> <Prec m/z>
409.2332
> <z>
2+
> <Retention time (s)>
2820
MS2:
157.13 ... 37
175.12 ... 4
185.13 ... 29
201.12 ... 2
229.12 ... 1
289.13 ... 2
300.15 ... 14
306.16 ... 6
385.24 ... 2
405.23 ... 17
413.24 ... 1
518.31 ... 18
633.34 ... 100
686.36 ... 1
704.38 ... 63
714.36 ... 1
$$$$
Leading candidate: LADLVMR 0.99
Calculated monoisotopic mass: 816.4528 Da
Cleavages seen: 6 of 6
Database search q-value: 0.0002
Protein: Pre-mRNA-splicing factor cwf5 (cwf5, O59800)
Position in protein: 301-307
Order not fixed by the main ion series: none
Matched peaks: 633.34: y5; 704.38: y6; 157.13: a2; 185.13: b2; 518.31: y4; 405.23: y3; 300.15: b3; 306.16: y2; 175.12: y1; 289.13: y2-NH3; 201.12: int. DL-CO; 385.24: a4; 413.24: b4; 229.12: int. DL; 686.36: y6-H2O

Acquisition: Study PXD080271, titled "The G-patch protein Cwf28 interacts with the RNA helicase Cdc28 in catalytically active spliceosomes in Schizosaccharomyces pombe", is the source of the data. Taxon: Schizosaccharomyces pombe. The study asks which proteins associate with the essential fission yeast G-patch protein Cwf28, to place it within the spliceosome. Native Cwf28-containing complexes were isolated by tandem affinity purification from a TAP-tagged strain and identified by LC-MS/MS. Two biological replicates were each measured in technical duplicate, with no control pulldown. Sample details: strain: h- cwf28-TAP::KanMX4; genotype: Cwf28 C-terminally TAP-tagged; material: tandem affinity purification eluate from cells; treatment: bait: Cwf28-TAP; medium: YE + 5S, 32 °C; extract: tandem affinity purification, tryptic digest. Peptides were produced with trypsin as the protease. Which instrument and fragmentation? LTQ Orbitrap Elite and HCD.